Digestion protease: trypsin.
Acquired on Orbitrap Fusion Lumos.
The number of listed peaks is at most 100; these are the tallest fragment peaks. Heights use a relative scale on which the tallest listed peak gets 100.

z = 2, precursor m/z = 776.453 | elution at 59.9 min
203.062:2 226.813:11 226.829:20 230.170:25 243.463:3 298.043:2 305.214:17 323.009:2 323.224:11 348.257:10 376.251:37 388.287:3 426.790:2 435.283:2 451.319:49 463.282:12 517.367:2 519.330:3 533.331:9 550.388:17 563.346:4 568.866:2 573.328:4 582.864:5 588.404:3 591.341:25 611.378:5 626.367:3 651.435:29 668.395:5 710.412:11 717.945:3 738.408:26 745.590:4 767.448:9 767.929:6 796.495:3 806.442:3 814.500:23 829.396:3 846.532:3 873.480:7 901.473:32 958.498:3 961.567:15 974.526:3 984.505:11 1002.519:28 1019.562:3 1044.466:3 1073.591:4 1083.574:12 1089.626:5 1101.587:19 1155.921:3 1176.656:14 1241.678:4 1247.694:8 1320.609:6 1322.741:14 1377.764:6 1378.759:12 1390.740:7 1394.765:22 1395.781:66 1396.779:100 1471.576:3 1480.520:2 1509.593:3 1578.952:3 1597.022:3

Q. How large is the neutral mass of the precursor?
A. That works out to 1550.891 Da: (m/z − 1.00728) × 2.

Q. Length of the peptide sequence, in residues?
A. Number of residues: 8.

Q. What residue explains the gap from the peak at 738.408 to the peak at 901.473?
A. The observed gap, 163.065, agrees with the residue mass of tyrosine (Y), 163.063.

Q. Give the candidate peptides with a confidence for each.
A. [TMTpro]-ASQFYTVK[TMTpro] (very high, 99%)

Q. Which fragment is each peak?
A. {"y(1)+": 451.319, "y(2)+": 550.388, "y(3)+": 651.435, "y(4)+": 814.500, "y(5)+": 961.567, "y(6)+": 1089.626, "y(7)+": 1176.656, "b(1)+": 376.251, "b(2)+": 463.282, "b(3)+": 591.341, "b(4)+": 738.408, "b(5)+": 901.473, "b(6)+": 1002.519, "b(7)+": 1101.587, "y(4)-H2O+": 796.495, "b(3)-H2O+": 573.328, "b(6)-H2O+": 984.505, "b(7)-H2O+": 1083.574, "a(1)+": 348.257, "a(2)+": 435.283, "a(3)+": 563.346, "a(4)+": 710.412, "a(5)+": 873.480, "a(6)+": 974.526, "a(7)+": 1073.591, "prec-H2O++": 767.448, "cleaved tag": 305.214}

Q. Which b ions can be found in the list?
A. b1, b2, b3, b4, b5, b6 and b7.

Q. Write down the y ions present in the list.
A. y1, y2, y3, y4, y5, y6 and y7.